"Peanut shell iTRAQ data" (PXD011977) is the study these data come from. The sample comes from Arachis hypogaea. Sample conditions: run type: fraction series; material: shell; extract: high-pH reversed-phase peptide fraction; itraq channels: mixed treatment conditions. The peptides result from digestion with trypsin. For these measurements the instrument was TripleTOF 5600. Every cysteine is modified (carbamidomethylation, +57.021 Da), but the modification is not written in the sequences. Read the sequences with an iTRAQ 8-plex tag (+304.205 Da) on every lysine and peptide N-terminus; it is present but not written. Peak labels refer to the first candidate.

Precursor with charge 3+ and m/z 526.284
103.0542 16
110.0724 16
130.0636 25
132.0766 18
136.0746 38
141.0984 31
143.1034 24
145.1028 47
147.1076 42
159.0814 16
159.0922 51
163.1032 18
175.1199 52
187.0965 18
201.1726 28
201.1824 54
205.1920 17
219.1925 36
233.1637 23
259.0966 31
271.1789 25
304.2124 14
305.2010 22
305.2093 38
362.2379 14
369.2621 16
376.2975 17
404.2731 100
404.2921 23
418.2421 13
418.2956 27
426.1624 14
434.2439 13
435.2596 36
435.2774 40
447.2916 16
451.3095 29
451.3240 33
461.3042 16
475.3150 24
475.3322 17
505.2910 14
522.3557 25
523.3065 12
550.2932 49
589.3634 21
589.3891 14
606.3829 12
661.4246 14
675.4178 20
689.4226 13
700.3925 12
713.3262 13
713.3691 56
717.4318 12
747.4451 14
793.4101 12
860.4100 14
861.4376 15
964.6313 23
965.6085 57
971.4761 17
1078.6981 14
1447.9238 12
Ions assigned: y(1) = 175.1199, y(3) = 435.2774, y(4) = 550.2932, y(5) = 713.3691, b(1) = 404.2731, b(2) = 475.3150, b(3) = 589.3634, b(4) = 717.4318, y(2)-NH3 = 271.1789, y(3)-NH3 = 418.2421, y(7)-NH3 = 971.4761, b(4)-NH3 = 700.3925, imm Y = 136.0746
ID: VANQFYDFIR
Assignment confidence: 0.99
Alternative assignments: -
Modifications: only the fixed ones
Formula: C67[13C]7H109N18[15N]O19
Bonds covered: 8 of 9
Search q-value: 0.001
Stretches of unproven order: F8-I9